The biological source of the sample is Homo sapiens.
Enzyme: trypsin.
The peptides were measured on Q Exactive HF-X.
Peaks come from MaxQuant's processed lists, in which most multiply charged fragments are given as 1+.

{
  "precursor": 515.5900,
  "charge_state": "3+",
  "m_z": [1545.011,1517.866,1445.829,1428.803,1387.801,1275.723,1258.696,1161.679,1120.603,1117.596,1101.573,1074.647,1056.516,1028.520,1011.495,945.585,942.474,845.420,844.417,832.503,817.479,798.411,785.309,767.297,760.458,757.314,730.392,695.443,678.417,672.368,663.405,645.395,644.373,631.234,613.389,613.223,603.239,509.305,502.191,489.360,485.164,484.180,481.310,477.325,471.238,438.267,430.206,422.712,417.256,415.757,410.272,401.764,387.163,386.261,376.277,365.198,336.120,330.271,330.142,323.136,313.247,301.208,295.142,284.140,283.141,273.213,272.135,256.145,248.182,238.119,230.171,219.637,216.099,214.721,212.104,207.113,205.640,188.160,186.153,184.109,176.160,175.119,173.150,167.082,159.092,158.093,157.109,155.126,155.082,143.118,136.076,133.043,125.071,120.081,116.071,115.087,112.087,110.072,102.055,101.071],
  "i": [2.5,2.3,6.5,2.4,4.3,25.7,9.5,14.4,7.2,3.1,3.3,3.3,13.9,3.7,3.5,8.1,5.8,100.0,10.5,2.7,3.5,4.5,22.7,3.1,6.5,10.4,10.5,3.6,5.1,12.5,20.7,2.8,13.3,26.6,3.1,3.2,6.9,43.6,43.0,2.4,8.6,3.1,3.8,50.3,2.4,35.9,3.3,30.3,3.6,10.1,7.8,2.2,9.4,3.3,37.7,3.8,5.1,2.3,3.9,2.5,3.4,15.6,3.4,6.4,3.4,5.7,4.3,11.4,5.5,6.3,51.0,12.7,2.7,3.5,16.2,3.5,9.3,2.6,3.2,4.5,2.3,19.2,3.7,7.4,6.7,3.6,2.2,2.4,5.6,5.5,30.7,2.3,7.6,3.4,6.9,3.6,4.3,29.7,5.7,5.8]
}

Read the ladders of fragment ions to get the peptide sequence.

Precursor m/z = 515.5900, charge = 3+, neutral mass = 1543.748 Da.

Series: y; read from: C-terminus; start: water plus a proton (19.018):
y1 376.277: +357.259 = K(+229.16)
y2 477.325: +101.048 = T
y3 663.405: +186.080 = W
y4 760.458: +97.053 = P
y5 817.479: +57.021 = G
Whole peptide (MH+) minus the last y ion: 727.28 = an unread stretch

b series | from N-terminus | start H+ (1.007):
b2 272.135: +271.128 = maybe D + R; order not shown
b3 387.163: +115.028 = D
b4 502.191: +115.028 = D
b5 631.234: +129.043 = E
b7 785.309: +154.075 = maybe G + P; order not shown

Given the precursor mass, the b ion at 631.234 and the y ion at 817.479 break bonds that are 97.05 apart: P

These singly charged ions give only part of the sequence: <271.128>DDEPGPWTK(tmt).

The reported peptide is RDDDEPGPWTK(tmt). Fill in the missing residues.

The gap of 271.128 is RD, calculated 271.128.
Total: 1543.747 Da calculated, 1543.748 Da from the precursor.

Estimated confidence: almost certain
Ions assigned: 230.171 whole tag | 477.325 y2 | 502.191 b4 | 376.277 y1 | 631.234 b5 | 785.309 b7 | 663.405 y3 | 757.314 a7 | 387.163 b3 | 485.164 b4-NH3 | 603.239 a5 | 159.092 W immonium | 760.458 y4 | 102.055 E immonium | 112.087 R-NH3 immonium | 272.135 b2 | 817.479 y5 | 613.223 b5-H2O | 484.180 b4-H2O | 767.297 b7-H2O | 645.395 y3-H2O